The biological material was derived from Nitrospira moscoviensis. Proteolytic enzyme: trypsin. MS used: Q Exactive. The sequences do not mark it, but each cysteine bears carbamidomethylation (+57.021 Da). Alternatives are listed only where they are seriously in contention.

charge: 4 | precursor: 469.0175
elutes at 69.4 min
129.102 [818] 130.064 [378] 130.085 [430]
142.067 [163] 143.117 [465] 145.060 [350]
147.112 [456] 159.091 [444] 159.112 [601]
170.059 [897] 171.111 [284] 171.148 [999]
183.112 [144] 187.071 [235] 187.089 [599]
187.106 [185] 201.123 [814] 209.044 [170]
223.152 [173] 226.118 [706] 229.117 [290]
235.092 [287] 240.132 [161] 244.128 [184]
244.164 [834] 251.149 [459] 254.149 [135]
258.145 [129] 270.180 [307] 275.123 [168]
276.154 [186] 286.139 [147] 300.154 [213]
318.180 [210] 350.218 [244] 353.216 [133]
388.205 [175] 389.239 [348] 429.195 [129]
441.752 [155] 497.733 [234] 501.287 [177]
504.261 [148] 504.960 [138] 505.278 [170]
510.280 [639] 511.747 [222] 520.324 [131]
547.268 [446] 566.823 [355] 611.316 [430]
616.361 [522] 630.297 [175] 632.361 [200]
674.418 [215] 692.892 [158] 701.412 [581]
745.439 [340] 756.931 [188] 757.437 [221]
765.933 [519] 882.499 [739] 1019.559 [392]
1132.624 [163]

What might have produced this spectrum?
GSVVEGIVLHHLKDLEK (99%)

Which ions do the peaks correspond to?
129.102 (y1-H2O), 130.085 (y1-NH3), 145.060 (b2), 147.112 (y1), 226.118 (b3-H2O), 244.128 (b3), 258.145 (y2-H2O), 270.180 (internal-GIV), 276.154 (y2), 286.139 (internal-VEG), 300.154 (internal-EGI), 350.218 (internal-VLH), 388.205 (internal-LHH), 389.239 (y3), 441.752 (y7++), 501.287 (internal-LHHL), 504.261 (y4), 510.280 (y8++), 566.823 (y9++), 616.361 (y10++), 632.361 (y5), 692.892 (y12-NH3++), 701.412 (y12++), 745.439 (y6), 756.931 (y13-H2O++), 757.437 (y13-H2O++ isotope), 765.933 (y13++), 882.499 (y7), 1019.559 (y8), 1132.624 (y9)